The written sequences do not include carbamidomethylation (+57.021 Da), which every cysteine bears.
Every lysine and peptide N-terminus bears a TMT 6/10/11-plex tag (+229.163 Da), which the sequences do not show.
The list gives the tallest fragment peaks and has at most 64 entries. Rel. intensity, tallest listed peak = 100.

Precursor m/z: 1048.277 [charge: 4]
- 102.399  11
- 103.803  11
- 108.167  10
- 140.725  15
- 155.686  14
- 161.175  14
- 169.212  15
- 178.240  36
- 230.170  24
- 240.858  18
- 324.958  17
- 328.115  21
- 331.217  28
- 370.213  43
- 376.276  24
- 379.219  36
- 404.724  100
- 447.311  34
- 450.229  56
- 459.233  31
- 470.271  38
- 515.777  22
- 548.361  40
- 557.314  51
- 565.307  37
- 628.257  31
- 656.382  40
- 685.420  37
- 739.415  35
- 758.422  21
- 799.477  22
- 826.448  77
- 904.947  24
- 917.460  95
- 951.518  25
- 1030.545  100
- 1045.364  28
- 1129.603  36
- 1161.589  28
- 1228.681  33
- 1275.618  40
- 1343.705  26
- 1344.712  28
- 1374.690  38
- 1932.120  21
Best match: TPEVTCLVVDLGPDDSNVQITWFVDNTEMHTAK
Conf.: fairly confident, 90%
Elemental formula: C178[13C]8H291N43[15N]2O60S2 | Calculated mass: 4189.0753 Da | Explained intensity: 51% | Bond coverage: 15 of 32 | Protein: IgG constant region (A0A291NHE9) | Taxon: Felis catus | Observed mass: 4189.079 Da
Fragment matches:
- 102.399  11 [n/a]
- 103.803  11 [n/a]
- 108.167  10 [n/a]
- 140.725  15 [n/a]
- 155.686  14 [n/a]
- 161.175  14 [n/a]
- 169.212  15 [n/a]
- 178.240  36 [n/a]
- 230.170  24 [tag ion]
- 240.858  18 [n/a]
- 324.958  17 [n/a]
- 328.115  21 [internal PDD]
- 331.217  28 [b1]
- 370.213  43 [n/a]
- 376.276  24 [y1]
- 379.219  36 [n/a]
- 404.724  100 [n/a]
- 447.311  34 [y2]
- 450.229  56 [n/a]
- 459.233  31 [n/a]
- 470.271  38 [n/a]
- 515.777  22 [n/a]
- 548.361  40 [y3]
- 557.314  51 [b3]
- 565.307  37 [n/a]
- 628.257  31 [internal PDDSNV]
- 656.382  40 [b4]
- 685.420  37 [y4]
- 739.415  35 [b5-H2O]
- 758.422  21 [n/a]
- 799.477  22 [n/a]
- 826.448  77 [n/a]
- 904.947  24 [y13^2+]
- 917.460  95 [b6]
- 951.518  25 [n/a]
- 1030.545  100 [b7]
- 1045.364  28 [n/a]
- 1129.603  36 [b8]
- 1161.589  28 [n/a]
- 1228.681  33 [b9]
- 1275.618  40 [y9]
- 1343.705  26 [b10]
- 1344.712  28 [b10 isotope]
- 1374.690  38 [y10]
- 1932.120  21 [n/a]

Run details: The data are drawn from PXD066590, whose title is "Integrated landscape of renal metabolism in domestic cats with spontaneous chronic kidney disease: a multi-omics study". Species: Felis catus. The protein sample was treated with trypsin for digestion. MS instrument: Orbitrap Fusion Lumos.